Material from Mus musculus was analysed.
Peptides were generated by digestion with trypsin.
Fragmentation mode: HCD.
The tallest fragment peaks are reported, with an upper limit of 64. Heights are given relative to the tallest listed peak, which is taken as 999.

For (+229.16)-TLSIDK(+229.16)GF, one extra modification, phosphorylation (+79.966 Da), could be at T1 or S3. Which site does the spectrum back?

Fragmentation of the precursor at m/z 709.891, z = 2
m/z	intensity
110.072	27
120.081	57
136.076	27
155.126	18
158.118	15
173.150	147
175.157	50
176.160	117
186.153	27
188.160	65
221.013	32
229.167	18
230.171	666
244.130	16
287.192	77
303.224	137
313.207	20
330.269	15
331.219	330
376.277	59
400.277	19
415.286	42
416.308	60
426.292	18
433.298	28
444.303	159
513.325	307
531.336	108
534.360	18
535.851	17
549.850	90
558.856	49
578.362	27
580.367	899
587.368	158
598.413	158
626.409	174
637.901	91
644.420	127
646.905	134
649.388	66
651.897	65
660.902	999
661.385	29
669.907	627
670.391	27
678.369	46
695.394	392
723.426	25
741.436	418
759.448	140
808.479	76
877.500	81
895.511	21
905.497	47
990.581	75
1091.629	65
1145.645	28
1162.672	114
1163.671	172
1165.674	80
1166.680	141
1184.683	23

The observation of b1 at 331.219 and b2 at 444.303 is consistent with S3 and inconsistent with T1. With the modification at S3, the peptide reads (+229.16)-TLS(+79.97)IDK(+229.16)GF.

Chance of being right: 99%
Assigned peaks: 580.367 (y3); 695.394 (y4); 808.479 (y5); 331.219 (b1); 444.303 (b2); 678.369 (y4-17); 877.500 (y6-98); 990.581 (y7-98); 426.292 (b2-18); 513.325 (b3-98); 626.409 (b4-98); 741.436 (b5-98); 549.850 (b6-98(2+)); 578.362 (b7-98(2+)); 303.224 (a1); 416.308 (a2); 660.902 (precursor-98(2+)); 415.286 (internal K(+229.16)G); 120.081 (Imm-F); 230.171 (cleaved tag)